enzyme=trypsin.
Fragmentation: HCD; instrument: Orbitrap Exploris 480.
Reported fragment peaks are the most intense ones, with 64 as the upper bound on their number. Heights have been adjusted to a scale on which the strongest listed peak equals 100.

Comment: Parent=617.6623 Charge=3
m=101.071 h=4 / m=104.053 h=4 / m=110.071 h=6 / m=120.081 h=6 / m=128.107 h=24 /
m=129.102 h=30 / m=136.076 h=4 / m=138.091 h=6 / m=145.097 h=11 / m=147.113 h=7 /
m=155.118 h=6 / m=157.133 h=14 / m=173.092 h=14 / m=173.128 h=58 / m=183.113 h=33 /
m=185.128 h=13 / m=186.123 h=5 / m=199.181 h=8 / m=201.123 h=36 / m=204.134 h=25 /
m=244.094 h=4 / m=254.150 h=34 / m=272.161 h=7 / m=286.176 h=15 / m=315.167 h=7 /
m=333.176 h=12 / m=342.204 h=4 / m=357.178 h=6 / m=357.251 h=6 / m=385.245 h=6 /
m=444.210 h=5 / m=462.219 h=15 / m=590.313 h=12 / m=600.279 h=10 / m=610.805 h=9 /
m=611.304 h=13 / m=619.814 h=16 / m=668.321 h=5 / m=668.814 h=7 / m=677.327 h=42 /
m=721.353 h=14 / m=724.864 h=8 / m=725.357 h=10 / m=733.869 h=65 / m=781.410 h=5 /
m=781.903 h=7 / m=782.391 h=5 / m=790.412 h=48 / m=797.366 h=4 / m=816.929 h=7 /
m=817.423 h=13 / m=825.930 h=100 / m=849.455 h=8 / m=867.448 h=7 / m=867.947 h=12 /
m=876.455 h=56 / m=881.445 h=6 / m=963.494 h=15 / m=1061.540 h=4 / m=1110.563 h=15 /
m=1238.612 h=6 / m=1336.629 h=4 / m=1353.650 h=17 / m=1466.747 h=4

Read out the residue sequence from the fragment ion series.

The precursor at m/z 617.6623, charge 3+, has a neutral mass of 1849.965 Da.

y ladder, starting at 19.018 for water plus a proton, read from the C-terminus:
y1 147.113: +128.095 = K
y2 204.134: +57.021 = G
y3 333.176: +129.042 = E
y4 462.219: +129.043 = E
y5 590.313: +128.094 = K
y6 721.353: +131.040 = M
y7 849.455: +128.102 = K
y8 963.494: +114.039 = N
y9 1110.563: +147.069 = F
y10 1238.612: +128.049 = Q
y11 1353.650: +115.038 = D
From the final y ion to the whole peptide (MH+): 497.32 = unidentified residues

b series | from N-terminus | start H+ (1.007):
b2 201.123: +200.116 = tentatively L/I + S, or T + V, order unknown
b3 272.161: +71.038 = A
b4 385.245: +113.084 = L/I

Given the precursor mass, the b ion at 385.245 and the y ion at 1353.650 break bonds that are 113.08 apart: L/I

What the steps support is (200.116 Da)ALLDQFNKMKEEGK; they leave the rest open. L stands for leucine or isoleucine, which have the same mass.

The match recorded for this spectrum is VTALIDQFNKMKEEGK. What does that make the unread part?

The gap of 200.116 is VT, calculated 200.116.
The whole peptide comes to 1849.961 Da, against 1849.965 measured.

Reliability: 0.99
Marked peaks: 101.071 Q immonium, 104.053 M immonium, 120.081 F immonium, 129.102 y1-H2O+, 145.097 int. TA-CO, 147.113 y1+, 157.133 int. AL-CO, 173.092 int. TA, 173.128 a2+, 183.113 b2-H2O+, 185.128 int. AL, 186.123 y2-H2O+, 201.123 b2+, 204.134 y2+, 244.094 int. DQ, 254.150 b3-H2O+, 272.161 b3+, 286.176 int. TAL, 315.167 y3-H2O+, 333.176 y3+, 342.204 int. LID, 357.178 int. IDQ, 357.251 a4+, 385.245 b4+, 444.210 y4-H2O+, 462.219 y4+, 590.313 y5+, 610.805 y10-H2O++, 611.304 y10-NH3++, 619.814 y10++, 668.321 y11-H2O++, 668.814 y11-NH3++, 677.327 y11++, 721.353 y6+, 724.864 y12-H2O++, 725.357 y12-NH3++, 733.869 y12++, 781.410 y13-H2O++, 781.903 y13-NH3++, 790.412 y13++, 816.929 y14-H2O++, 817.423 y14-NH3++, 825.930 y14++, 849.455 y7+, 867.448 y15-H2O++, 867.947 y15-NH3++, 876.455 y15++, 963.494 y8+, 1110.563 y9+, 1238.612 y10+, 1336.629 y11-NH3+, 1353.650 y11+